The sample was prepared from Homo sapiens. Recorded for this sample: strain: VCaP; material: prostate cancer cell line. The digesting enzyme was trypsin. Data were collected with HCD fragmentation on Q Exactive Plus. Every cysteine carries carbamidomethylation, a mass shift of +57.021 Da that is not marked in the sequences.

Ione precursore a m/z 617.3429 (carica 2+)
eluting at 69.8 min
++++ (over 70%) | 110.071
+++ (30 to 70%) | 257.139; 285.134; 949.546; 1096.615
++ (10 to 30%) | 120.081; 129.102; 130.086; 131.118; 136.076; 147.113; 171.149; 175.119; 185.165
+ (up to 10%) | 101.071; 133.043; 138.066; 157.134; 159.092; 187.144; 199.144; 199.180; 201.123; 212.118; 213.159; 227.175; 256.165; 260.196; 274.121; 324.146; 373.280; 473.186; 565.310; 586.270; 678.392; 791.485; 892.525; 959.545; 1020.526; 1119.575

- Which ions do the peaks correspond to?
  175.119 -> y1 +R | 565.310 -> y4 +NYL | 678.392 -> y5 +L | 791.485 -> y6 +I | 892.525 -> y7 +T | 949.546 -> y8 +G | 1096.615 -> y9 +F | 285.134 -> b2 +HF | 324.146 -> b3-H2O | 257.139 -> a2 | 199.180 -> int IL-CO | 227.175 -> int IL | 110.071 -> H immonium | 120.081 -> F immonium | 136.076 -> Y immonium

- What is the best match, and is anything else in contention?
  HFGTILNYLR
Assignment confidence: secure, 99%

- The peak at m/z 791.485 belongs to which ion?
  m/z 791.485 is labelled y6, which refers to the last 6 residues (ILNYLR), charge 1+.